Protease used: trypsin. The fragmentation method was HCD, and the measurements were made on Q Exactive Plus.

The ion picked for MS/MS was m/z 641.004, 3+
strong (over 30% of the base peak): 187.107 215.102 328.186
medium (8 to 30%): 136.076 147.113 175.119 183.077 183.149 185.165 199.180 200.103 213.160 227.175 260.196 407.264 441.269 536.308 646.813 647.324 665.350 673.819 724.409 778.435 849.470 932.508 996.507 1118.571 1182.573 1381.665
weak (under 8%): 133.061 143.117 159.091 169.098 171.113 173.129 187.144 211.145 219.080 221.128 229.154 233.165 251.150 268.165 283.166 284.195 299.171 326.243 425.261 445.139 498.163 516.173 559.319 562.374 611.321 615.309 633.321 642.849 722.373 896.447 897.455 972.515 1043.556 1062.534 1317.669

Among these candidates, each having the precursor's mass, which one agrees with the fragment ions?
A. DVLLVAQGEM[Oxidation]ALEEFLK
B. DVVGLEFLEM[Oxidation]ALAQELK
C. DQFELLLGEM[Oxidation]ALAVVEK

A fits best.

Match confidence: near certain, 99%
Annotated peaks: 147.113 y1 | 260.196 y2 | 407.264 y3 | 536.308 y4 | 665.350 y5 | 778.435 y6 | 849.470 y7 | 996.507 y8 | 1182.573 y10 | 1381.665 y12 | 215.102 b2 | 328.186 b3 | 441.269 b4 | 932.508 y8-CH4SO | 1118.571 y10-CH4SO | 646.813 y11-H2O^2+ | 1317.669 y12-CH4SO | 187.107 a2 | 143.117 internal VA-CO | 171.113 internal VA | 185.165 internal VL-CO | 199.180 internal LL-CO | 200.103 internal AQ | 213.160 internal VL | 219.080 internal M[Oxidation]A | 227.175 internal LL | 284.195 internal LVA | 299.171 internal VAQ | 326.243 internal VLL